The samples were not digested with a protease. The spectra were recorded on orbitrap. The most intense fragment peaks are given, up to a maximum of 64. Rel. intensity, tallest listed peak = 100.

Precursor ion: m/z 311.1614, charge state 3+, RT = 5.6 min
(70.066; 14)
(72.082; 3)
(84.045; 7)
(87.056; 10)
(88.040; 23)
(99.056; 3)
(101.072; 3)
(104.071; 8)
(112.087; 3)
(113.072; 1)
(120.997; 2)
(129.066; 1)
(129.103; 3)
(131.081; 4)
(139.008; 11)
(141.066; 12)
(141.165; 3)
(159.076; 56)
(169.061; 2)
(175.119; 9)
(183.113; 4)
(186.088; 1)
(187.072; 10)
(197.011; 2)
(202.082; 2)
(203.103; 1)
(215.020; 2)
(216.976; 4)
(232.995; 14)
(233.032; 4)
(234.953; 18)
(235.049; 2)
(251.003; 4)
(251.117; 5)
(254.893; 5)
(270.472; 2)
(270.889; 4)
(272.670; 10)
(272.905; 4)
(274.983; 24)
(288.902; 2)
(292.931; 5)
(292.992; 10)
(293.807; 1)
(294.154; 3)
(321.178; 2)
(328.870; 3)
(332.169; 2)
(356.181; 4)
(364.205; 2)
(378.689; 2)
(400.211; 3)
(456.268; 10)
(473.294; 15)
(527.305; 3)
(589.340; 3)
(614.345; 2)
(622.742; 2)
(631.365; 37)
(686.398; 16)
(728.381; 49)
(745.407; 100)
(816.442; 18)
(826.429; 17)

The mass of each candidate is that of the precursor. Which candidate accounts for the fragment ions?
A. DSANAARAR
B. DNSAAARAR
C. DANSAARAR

Best fit: C
Counting the matched b and y ions gives 4 for A, 4 for B and 7 for C.

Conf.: 99%
Assigned peaks:
- immonium N, 87.056
- a1, 88.040
- immonium R-NH3, 112.087
- a2, 159.076
- b2-H2O, 169.061
- y1, 175.119
- internal-AN, 186.088
- b2, 187.072
- internal-NS, 202.082
- y5++, 272.670
- y7-H2O++, 364.205
- y8-NH3++, 400.211
- y4-NH3, 456.268
- y4, 473.294
- y5-NH3, 527.305
- y6, 631.365
- y7-NH3, 728.381
- y7, 745.407
- y8, 816.442